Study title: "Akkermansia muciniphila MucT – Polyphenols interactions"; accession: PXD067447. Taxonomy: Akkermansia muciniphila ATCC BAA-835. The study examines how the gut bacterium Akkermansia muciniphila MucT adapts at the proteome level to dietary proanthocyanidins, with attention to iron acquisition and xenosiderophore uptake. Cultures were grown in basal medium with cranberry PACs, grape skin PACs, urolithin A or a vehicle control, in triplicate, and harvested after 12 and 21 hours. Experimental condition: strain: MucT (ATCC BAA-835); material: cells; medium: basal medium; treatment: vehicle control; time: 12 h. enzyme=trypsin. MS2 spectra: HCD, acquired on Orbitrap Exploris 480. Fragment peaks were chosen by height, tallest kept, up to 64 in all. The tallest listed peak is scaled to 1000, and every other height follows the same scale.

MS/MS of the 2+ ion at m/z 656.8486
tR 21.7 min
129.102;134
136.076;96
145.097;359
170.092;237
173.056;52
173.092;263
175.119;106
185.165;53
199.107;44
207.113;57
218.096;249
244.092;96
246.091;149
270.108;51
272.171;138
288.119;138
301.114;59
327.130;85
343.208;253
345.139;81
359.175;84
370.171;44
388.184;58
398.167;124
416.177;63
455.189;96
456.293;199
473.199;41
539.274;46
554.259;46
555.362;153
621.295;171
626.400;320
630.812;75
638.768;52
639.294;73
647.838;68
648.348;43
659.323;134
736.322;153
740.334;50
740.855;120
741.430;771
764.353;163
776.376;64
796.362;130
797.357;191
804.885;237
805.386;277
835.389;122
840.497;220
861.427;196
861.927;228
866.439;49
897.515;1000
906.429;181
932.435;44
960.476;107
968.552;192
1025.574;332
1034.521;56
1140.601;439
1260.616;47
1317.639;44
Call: TADGAGVDAVIAPR
Confidence: 0.99
Modifications: none
Error: +3.3 ppm
Share of listed intensity explained: 58%
Backbone bonds with an ion: 12 of 13
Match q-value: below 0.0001
Protein: RNA methyltransferase, TrmH family, group 3 (Amuc_1080, B2UR21)
Protein positions: 65-78
Organism: Akkermansia muciniphila
Precursor neutral mass: 1311.683 Da
Residues the ladder does not order: T1-A2
Ions assigned:
129.102;134 = unassigned
136.076;96 = unassigned
145.097;359 = a2
170.092;237 = unassigned
173.056;52 = int(DG)
173.092;263 = b2
175.119;106 = y1
185.165;53 = unassigned
199.107;44 = unassigned
207.113;57 = unassigned
218.096;249 = unassigned
244.092;96 = int(ADG)
246.091;149 = unassigned
270.108;51 = b3-H2O
272.171;138 = y2
288.119;138 = b3
301.114;59 = int(DGAG)
327.130;85 = b4-H2O
343.208;253 = y3
345.139;81 = b4
359.175;84 = unassigned
370.171;44 = unassigned
388.184;58 = a5
398.167;124 = b5-H2O
416.177;63 = b5
455.189;96 = b6-H2O
456.293;199 = y4
473.199;41 = b6
539.274;46 = unassigned
554.259;46 = b7-H2O
555.362;153 = y5
621.295;171 = unassigned
626.400;320 = y6
630.812;75 = unassigned
638.768;52 = unassigned
639.294;73 = unassigned
647.838;68 = p-H2O++
648.348;43 = unassigned
659.323;134 = unassigned
736.322;153 = unassigned
740.334;50 = unassigned
740.855;120 = unassigned
741.430;771 = y7
764.353;163 = unassigned
776.376;64 = unassigned
796.362;130 = unassigned
797.357;191 = unassigned
804.885;237 = unassigned
805.386;277 = unassigned
835.389;122 = unassigned
840.497;220 = y8
861.427;196 = unassigned
861.927;228 = unassigned
866.439;49 = unassigned
897.515;1000 = y9
906.429;181 = unassigned
932.435;44 = unassigned
960.476;107 = unassigned
968.552;192 = y10
1025.574;332 = y11
1034.521;56 = unassigned
1140.601;439 = y12
1260.616;47 = unassigned
1317.639;44 = unassigned
Probable second peptide in the scan: NMLGAYGPEKAVDGNTSSR/3 at m/z 656.31, with b2 246.091, b3 359.175, y6 621.295, y7 736.322, y8 835.389, y9 906.429, y10 1034.521, y12 1260.616, y13 1317.639